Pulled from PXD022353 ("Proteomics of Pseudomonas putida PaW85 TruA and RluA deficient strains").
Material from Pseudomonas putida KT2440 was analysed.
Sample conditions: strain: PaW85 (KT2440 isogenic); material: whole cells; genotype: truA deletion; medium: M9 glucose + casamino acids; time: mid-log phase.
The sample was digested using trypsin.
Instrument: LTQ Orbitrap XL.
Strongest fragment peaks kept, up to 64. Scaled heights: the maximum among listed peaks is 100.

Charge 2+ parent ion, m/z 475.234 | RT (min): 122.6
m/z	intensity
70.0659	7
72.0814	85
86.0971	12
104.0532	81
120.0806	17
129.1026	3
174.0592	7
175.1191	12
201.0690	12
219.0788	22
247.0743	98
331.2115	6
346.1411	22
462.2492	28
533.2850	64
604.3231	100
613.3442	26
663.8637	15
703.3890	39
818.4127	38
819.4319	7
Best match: MDVAAMVGR
How sure: very strong
Other candidates: none in contention
Molecular formula: C38H68N12O12S2; Matched intensity: 85%; Residues whose order the peaks leave open: V7-G8
Peaks accounted for:
70.0659	7	?
72.0814	85	Imm-V
86.0971	12	?
104.0532	81	Imm-M
120.0806	17	?
129.1026	3	?
174.0592	7	?
175.1191	12	y1
201.0690	12	?
219.0788	22	a2
247.0743	98	b2
331.2115	6	y3
346.1411	22	b3
462.2492	28	y4
533.2850	64	y5
604.3231	100	y6
613.3442	26	?
663.8637	15	?
703.3890	39	y7
818.4127	38	y8
819.4319	7	?